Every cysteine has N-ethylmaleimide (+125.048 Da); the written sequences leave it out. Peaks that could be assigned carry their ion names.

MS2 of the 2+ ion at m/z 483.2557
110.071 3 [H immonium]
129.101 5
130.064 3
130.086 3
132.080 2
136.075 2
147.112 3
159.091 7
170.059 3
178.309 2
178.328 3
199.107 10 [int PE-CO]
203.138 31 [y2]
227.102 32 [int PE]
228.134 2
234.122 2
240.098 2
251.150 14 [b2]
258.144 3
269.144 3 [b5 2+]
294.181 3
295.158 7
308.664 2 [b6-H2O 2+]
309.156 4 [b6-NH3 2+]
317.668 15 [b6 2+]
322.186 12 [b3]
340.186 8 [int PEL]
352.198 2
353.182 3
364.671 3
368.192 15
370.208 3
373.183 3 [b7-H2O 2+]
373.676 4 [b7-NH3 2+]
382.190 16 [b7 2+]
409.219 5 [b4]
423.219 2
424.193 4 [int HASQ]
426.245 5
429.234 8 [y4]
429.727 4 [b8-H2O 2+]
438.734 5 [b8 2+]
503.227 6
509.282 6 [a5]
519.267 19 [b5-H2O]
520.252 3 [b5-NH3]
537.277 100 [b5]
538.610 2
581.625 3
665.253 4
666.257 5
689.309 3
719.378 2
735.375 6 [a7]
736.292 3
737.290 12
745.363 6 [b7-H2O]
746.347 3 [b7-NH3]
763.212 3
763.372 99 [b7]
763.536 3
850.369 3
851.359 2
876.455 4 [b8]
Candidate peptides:
1) IHASQPELA (99%)
PTMs: none
Molecular formula: C42H68N12O14
Monoisotopic mass: 964.4978 Da
Precursor mass error: -1.0 ppm
Share of listed intensity explained: 76%
Backbone bonds with an ion: 7 of 8
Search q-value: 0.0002
Precursor neutral mass: 964.497 Da
Residues the ladder does not order: I1-H2

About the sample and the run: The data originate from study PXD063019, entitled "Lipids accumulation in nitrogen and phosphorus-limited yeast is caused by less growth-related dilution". The study's record names Yarrowia lipolytica and Rhodotorula toruloides. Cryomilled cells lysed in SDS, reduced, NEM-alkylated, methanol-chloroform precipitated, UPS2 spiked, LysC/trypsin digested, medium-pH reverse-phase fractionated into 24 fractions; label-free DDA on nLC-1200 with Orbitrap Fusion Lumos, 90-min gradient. The sample: strain: IFO0880; material: cells; method: label-free data-dependent acquisition, Orbitrap Fusion Lumos. Proteins were cut into peptides with trypsin. Ions fragmented via HCD.